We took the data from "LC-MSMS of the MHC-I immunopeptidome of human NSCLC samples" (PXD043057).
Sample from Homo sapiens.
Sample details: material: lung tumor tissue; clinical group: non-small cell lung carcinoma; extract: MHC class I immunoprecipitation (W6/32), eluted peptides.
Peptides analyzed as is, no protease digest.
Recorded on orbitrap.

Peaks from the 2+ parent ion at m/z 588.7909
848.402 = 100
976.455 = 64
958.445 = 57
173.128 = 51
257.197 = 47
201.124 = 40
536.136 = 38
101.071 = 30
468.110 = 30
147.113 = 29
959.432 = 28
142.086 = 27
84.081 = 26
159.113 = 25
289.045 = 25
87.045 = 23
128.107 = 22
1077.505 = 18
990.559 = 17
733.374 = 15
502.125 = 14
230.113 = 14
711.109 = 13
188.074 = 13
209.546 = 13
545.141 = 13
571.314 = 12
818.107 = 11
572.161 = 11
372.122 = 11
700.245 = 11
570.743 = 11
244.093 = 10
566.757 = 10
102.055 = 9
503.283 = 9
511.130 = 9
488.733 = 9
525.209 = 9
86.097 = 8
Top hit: VTQDTENELK
Confidence in the match: 99%
Modifications: none; Molecular formula: C48H81N13O21; Calculated mass: 1175.5670 Da; Intensity explained: 56%; Backbone bonds with an ion: 6 of 9; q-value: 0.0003; Neutral mass: 1175.567 Da; Order taken from the database: T5-E6, N7-L9
Explained peaks:
848.402 = 100 y7
976.455 = 64 y8
958.445 = 57 y8-H2O
173.128 = 51 a2
257.197 = 47 unassigned
201.124 = 40 b2
536.136 = 38 unassigned
101.071 = 30 Imm-Q
468.110 = 30 unassigned
147.113 = 29 y1
959.432 = 28 y8-NH3
142.086 = 27 unassigned
84.081 = 26 Imm-K-NH3
159.113 = 25 unassigned
289.045 = 25 unassigned
87.045 = 23 unassigned
128.107 = 22 unassigned
1077.505 = 18 y9
990.559 = 17 unassigned
733.374 = 15 y6
502.125 = 14 unassigned
230.113 = 14 int TQ
711.109 = 13 unassigned
188.074 = 13 unassigned
209.546 = 13 unassigned
545.141 = 13 unassigned
571.314 = 12 unassigned
818.107 = 11 unassigned
572.161 = 11 unassigned
372.122 = 11 unassigned
700.245 = 11 unassigned
570.743 = 11 unassigned
244.093 = 10 int QD
566.757 = 10 unassigned
102.055 = 9 Imm-E
503.283 = 9 y4
511.130 = 9 unassigned
488.733 = 9 y8^2
525.209 = 9 unassigned
86.097 = 8 Imm-L/I